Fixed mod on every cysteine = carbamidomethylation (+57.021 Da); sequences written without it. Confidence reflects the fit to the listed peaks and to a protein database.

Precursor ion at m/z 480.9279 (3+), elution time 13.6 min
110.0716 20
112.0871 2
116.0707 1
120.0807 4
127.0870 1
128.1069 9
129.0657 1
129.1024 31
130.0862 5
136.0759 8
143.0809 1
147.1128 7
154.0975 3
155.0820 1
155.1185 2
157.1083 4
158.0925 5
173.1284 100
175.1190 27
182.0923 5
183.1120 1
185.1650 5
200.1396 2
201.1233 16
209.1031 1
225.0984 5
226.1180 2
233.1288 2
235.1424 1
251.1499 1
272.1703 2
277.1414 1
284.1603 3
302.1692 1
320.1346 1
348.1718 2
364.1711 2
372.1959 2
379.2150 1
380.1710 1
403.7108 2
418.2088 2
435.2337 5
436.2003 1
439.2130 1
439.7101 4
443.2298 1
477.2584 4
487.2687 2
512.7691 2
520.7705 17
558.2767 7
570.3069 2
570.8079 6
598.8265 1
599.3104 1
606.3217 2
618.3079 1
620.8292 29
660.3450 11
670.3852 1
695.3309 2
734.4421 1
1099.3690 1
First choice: TVTVSHRPQPYR (0.99)
Molecular formula: C63H101N21O18; Monoisotopic mass: 1439.7633 Da; Precursor mass error: -1.0 ppm; Share of listed intensity explained: 66%; Bond coverage: 7 of 11; From protein: E3 ubiquitin-protein ligase RNF135 (RNF135, Q8IUD6); Species: Homo sapiens
Fragment annotation: y1 +R at 175.1190 | y3 +PY at 435.2337 | y5 +PQ at 660.3450 | y7^2 +HR at 477.2584 | y8^2 +S at 520.7705 | y9^2 +V at 570.3069 | y10^2 +T at 620.8292 | b2 +TV at 201.1233 | b3 +T at 302.1692 | y1-H2O at 157.1083 | y1-NH3 at 158.0925 | y3-NH3 at 418.2088 | b2-H2O at 183.1120 | b3-H2O at 284.1603 | a2 at 173.1284 | SH internal at 225.0984 | PQ internal at 226.1180 | imm H at 110.0716 | imm R-NH3 at 112.0871 | imm Y at 136.0759

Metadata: The sample was obtained from Homo sapiens. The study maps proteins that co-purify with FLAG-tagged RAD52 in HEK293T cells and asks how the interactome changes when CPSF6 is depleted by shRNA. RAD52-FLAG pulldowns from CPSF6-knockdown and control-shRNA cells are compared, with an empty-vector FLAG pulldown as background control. Sample details: strain: HEK293T; material: cells; genotype: control shRNA; extract: anti-FLAG immunoprecipitation. Cleaved with trypsin. The spectra come from Q Exactive, and fragmentation was by HCD.